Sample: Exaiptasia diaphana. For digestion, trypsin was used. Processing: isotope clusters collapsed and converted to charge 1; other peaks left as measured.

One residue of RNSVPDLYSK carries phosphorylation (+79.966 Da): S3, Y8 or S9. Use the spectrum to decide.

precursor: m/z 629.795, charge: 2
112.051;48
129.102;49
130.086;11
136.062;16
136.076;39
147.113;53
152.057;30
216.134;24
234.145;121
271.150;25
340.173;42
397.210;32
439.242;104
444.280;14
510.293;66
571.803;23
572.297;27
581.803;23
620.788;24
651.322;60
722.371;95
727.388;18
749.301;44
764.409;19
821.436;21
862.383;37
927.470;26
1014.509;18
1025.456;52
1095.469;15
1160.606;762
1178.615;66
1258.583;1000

Modification site S3, peptide RNS(ph)VPDLYSK. Judged by y4 at 510.293, y6 at 722.371 and b6 at 749.301, the fit is to S3 and not to Y8. The site that agrees with y2 at 234.145, y4 at 510.293 and y6 at 722.371 is S3 and not S9.

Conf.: 0.99
Peak assignments: 129.102 = y1-H2O | 130.086 = y1-NH3 | 136.076 = imm. Y | 147.113 = y1 | 216.134 = y2-H2O | 234.145 = y2 | 271.150 = b2 | 340.173 = b3-H3PO4 | 397.210 = y3 | 439.242 = b4-H3PO4 | 510.293 = y4 | 620.788 = prec-H2O 2+ | 651.322 = b6-H3PO4 | 722.371 = y6 | 749.301 = b6 | 764.409 = b7-H3PO4 | 821.436 = y7 | 862.383 = b7 | 927.470 = b8-H3PO4 | 1014.509 = b9-H3PO4 | 1025.456 = b8 | 1095.469 = b9-NH3 | 1258.583 = prec